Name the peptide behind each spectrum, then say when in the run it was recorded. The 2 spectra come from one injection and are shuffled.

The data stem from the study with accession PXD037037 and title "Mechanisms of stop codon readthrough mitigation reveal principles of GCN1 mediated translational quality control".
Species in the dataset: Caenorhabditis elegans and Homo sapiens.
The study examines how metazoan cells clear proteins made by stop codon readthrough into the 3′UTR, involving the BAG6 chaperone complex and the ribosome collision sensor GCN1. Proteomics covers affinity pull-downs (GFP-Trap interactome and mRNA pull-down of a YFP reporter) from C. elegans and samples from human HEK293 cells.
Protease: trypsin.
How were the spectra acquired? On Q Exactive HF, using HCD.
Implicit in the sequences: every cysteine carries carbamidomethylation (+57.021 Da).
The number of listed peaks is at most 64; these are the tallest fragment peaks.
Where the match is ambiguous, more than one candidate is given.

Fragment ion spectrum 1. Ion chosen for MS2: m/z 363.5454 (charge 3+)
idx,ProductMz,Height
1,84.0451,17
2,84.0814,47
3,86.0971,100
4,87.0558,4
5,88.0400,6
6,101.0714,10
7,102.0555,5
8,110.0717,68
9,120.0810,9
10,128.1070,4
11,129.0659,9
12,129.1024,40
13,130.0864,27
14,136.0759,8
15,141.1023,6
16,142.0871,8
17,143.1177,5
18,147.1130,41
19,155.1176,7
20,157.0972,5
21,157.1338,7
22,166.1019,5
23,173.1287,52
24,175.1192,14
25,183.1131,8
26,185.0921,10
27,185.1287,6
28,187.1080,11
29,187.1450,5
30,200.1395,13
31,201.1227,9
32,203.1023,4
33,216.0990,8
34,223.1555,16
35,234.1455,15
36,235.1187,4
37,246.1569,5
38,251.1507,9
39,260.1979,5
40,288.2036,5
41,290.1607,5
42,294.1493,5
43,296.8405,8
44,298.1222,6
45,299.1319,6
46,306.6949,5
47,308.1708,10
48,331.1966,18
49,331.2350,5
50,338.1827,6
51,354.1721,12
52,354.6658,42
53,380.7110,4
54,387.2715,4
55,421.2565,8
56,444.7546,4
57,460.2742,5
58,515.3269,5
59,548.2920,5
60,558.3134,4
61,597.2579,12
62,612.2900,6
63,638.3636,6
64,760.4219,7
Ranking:
  TVHIGIHPSK: confident
Peak labels:
| m/z | ion |
|---|---|
| 147.1130 | y1 |
| 234.1455 | y2 |
| 331.1966 | y3 |
| 166.1019 | y3^2+ |
| 638.3636 | y6 |
| 444.7546 | y8^2+ |
| 296.8405 | y8^3+ |
| 201.1227 | b2 |
| 338.1827 | b3 |
| 129.1024 | y1-H2O |
| 130.0864 | y1-NH3 |
| 157.0972 | y3-H2O^2+ |
| 183.1131 | b2-H2O |
| 173.1287 | a2 |
| 185.0921 | internal-PS |
| 223.1555 | internal-HI-CO |
| 235.1187 | internal-HP |
| 251.1507 | internal-HI |
| 308.1708 | internal-HIG |
| 421.2565 | internal-HIGI |
| 84.0814 | immonium K-NH3 |
| 86.0971 | immonium L/I |
| 110.0717 | immonium H |
Recorded at 30.5 min

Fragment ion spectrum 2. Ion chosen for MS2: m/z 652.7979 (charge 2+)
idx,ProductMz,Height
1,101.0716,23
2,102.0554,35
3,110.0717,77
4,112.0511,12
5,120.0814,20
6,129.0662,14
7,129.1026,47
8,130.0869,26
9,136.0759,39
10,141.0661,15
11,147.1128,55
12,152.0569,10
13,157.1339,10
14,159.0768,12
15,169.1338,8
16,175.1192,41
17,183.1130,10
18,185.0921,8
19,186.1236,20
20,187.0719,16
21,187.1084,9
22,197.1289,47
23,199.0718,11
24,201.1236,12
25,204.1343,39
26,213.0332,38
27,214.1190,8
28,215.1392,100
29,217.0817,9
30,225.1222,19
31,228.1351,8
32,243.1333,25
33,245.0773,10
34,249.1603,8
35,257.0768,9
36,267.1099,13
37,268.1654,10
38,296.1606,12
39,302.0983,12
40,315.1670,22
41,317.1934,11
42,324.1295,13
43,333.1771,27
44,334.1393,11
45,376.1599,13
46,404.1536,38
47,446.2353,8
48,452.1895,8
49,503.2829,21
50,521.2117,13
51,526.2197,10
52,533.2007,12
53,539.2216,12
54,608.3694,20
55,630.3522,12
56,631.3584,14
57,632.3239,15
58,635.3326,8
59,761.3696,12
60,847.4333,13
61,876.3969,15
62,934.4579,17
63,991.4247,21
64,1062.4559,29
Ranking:
  ELADDEEGIEGK: confident
Peak labels:
| m/z | ion |
|---|---|
| 147.1128 | y1 |
| 204.1343 | y2 |
| 333.1771 | y3 |
| 503.2829 | y5 |
| 632.3239 | y6 |
| 761.3696 | y7 |
| 876.3969 | y8 |
| 991.4247 | y9 |
| 1062.4559 | y10 |
| 243.1333 | b2 |
| 129.1026 | y1-H2O |
| 130.0869 | y1-NH3 |
| 186.1236 | y2-H2O |
| 187.1084 | y2-NH3 |
| 315.1670 | y3-H2O |
| 225.1222 | b2-H2O |
| 296.1606 | b3-H2O |
| 526.2197 | b5-H2O |
| 102.0554 | a1 |
| 215.1392 | a2 |
| 302.0983 | internal-ADD |
Recorded at 48.1 min